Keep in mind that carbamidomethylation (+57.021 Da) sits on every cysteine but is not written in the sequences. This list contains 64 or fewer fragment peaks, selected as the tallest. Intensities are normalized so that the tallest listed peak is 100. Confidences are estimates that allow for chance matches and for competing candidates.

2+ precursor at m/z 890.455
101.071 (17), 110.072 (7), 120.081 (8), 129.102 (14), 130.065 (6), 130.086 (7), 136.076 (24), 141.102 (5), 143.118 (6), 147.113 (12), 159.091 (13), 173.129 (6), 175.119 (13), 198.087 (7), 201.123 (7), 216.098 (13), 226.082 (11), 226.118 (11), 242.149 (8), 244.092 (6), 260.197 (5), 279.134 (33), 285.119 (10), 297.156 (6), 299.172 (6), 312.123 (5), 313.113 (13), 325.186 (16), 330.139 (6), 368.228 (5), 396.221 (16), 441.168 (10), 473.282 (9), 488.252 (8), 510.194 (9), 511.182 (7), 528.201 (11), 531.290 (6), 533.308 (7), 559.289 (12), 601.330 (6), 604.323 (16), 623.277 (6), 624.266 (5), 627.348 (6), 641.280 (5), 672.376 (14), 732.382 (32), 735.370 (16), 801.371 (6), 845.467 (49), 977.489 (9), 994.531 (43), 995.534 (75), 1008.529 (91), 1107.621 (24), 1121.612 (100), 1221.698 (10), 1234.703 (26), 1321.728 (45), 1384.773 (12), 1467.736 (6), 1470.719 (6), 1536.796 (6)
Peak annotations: nothing assigned
Proposed peptide: none found

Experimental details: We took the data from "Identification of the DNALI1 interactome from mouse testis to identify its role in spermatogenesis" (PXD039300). Taxonomy: Mus musculus. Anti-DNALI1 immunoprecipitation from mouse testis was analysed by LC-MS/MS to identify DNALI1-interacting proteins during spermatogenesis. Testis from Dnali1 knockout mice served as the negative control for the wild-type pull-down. Experimental condition: material: testis; genotype: wild type; treatment: anti-DNALI1 immunoprecipitation; extract: anti-DNALI1 immunoprecipitate; method: Orbitrap Fusion HCD DDA. Proteins were subjected to digestion with trypsin. These are deconvoluted peaks, so an ion of higher charge, the precursor included, can appear at its 1+ m/z.